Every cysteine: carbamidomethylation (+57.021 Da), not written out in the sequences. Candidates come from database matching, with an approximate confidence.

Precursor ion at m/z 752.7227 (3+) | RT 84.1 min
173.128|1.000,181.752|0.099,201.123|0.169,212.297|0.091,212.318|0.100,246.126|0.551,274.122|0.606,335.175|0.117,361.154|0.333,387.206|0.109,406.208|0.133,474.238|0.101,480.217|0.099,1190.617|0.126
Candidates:
#1 TVCLIPSSAHGTNAASAVLAGMK	90%
Modified residues: only the fixed ones; Formula: C95H162N28O31S2; Precursor error: +2.7 ppm; Bond coverage: 6 of 22; Residues whose order the peaks leave open: T1-V2, I5-H10, G11-L19, G21-K23
Peak assignments:
173.128: a2
201.123: b2
246.126: internal CL-CO
274.122: internal CL
335.175: y3
361.154: b3
387.206: internal CLI
406.208: y4
474.238: b4
480.217: internal PSSAH
1190.617: y13

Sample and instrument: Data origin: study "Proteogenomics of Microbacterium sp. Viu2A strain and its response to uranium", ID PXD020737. Organism of origin: Microbacterium sp. Conditions of this sample: strain: Viu2A. Digestion: trypsin. Instrument of acquisition: Q Exactive HF.